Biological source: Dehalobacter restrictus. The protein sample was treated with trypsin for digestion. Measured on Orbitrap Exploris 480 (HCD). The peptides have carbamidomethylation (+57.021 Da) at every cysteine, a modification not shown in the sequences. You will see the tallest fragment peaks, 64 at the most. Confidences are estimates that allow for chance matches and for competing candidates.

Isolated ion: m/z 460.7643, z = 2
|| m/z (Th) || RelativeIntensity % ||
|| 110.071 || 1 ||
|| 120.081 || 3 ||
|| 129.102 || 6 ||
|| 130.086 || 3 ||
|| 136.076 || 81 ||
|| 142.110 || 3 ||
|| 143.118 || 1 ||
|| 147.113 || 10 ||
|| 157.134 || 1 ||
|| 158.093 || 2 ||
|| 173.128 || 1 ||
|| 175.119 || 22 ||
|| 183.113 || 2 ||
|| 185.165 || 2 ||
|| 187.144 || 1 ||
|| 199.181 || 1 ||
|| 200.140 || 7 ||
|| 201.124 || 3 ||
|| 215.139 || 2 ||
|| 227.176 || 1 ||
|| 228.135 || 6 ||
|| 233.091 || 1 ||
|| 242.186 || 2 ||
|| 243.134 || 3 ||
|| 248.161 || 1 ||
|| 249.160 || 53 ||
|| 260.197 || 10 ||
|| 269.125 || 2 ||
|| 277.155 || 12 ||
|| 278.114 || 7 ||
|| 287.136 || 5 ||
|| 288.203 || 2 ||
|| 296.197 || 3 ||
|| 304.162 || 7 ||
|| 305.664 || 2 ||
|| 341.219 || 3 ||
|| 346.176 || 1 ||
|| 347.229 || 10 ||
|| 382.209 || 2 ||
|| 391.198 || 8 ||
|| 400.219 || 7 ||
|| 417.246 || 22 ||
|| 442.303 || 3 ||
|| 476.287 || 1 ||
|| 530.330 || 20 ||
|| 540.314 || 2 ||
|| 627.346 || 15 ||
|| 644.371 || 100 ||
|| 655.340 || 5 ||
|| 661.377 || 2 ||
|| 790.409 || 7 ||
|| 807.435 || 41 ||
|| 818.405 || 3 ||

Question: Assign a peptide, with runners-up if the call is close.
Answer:
#1 LYNILER, 0.99

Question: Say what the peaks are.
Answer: Y immonium (136.076); y1-NH3 (158.093); y1 (175.119); internal IL-CO (199.181); internal NI-CO (200.140); internal LE-CO (215.139); internal IL (227.176); internal NI (228.135); internal LE (243.134); a2 (249.160); b2 (277.155); internal YN (278.114); y2-NH3 (287.136); y2 (304.162); internal NIL (341.219); b3 (391.198); y3-NH3 (400.219); y3 (417.246); y4 (530.330); y5-NH3 (627.346); y5 (644.371); y6-NH3 (790.409); y6 (807.435)

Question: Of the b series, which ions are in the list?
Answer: b2 and b3.

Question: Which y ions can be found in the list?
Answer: y1, y2, y3, y4, y5 and y6.

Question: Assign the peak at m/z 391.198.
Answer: m/z 391.198 is due to b3, that is, the first 3 residues (LYN), charge 1+.

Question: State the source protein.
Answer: Chaperone protein HtpG (htpG, A0A857DKR0), residues 614 to 620.